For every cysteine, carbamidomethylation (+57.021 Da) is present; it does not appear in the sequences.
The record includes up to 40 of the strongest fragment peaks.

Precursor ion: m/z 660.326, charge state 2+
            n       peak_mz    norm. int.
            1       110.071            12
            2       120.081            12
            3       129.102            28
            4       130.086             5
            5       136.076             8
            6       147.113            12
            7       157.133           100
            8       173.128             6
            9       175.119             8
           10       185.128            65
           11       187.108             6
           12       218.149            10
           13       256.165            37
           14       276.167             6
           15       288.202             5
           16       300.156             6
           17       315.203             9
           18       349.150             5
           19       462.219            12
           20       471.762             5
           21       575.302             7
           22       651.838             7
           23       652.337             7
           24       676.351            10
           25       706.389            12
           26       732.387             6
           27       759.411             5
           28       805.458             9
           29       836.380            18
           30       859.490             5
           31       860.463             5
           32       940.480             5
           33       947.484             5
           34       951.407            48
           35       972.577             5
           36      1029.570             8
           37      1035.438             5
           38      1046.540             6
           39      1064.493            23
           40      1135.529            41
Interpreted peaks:
ion	m/z
y1-H2O	129.102
y1-NH3	130.086
y1	147.113
a2	157.133
b2	185.128
y2	218.149
b3	256.165
int ALD	300.156
y4	462.219
y5	575.302
y6	676.351
y7	836.380
y8	951.407
y9	1064.493
y10	1135.529
Assignment: AIALDCTIDEAK
Confidence in the match: 0.99
Alternative assignments: none
Mods: only the fixed ones
Calculated monoisotopic mass: 1318.6439 Da
Backbone bonds with an ion: 9 of 11
Observed mass: 1318.637 Da

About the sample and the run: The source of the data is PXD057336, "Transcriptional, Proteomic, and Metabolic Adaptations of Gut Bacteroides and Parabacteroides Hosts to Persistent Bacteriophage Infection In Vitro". Proteins were subjected to digestion with trypsin. Tandem mass spectra were obtained on Orbitrap Exploris 480 by means of HCD fragmentation.